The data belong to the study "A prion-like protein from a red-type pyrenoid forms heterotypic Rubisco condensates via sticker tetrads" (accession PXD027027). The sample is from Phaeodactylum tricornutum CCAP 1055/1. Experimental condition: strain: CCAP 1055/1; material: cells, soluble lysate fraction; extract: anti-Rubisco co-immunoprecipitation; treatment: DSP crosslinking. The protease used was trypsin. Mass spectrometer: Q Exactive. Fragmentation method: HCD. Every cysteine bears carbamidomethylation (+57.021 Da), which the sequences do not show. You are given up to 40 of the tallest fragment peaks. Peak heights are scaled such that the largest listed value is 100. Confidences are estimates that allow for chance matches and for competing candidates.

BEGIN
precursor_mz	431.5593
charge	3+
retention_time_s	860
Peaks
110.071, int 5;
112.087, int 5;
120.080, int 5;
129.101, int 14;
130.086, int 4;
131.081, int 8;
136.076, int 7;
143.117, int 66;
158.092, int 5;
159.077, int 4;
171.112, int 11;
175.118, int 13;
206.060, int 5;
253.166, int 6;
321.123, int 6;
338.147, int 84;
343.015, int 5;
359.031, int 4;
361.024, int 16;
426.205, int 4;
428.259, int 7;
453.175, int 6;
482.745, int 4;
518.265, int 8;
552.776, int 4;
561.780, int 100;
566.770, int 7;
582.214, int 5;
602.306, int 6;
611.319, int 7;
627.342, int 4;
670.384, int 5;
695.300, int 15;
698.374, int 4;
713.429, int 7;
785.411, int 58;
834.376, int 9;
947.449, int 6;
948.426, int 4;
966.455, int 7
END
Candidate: AVSALRLEDM(diox)R (confidence 0.90)
Precursor error: +0.5 ppm | Matched intensity: 70% | Cleavages seen: 10 of 10 | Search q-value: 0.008 | Source protein: Ribulose bisphosphate carboxylase large chain (rbcL, Q9TK52) | Residues: 133-143 | Measured neutral mass: 1291.656 Da
Fragment assignments: y_1 at 175.118, y_2 at 338.147, y_3 at 453.175, y_4 at 582.214, y_5 at 695.300, y_6^2 at 426.205, y_7^2 at 482.745, y_8^2 at 518.265, y_9^2 at 561.780, y_10^2 at 611.319, b_2 at 171.112, y_1-NH3 at 158.092, y_2-NH3 at 321.123, y_6-NH3 at 834.376, y_7-NH3 at 947.449, y_9-H2O^2 at 552.776, y_10-H2O^2 at 602.306, a_2 at 143.117, internal SA-CO at 131.081, internal SA at 159.077, internal SALR at 428.259, imm R-NH3 at 112.087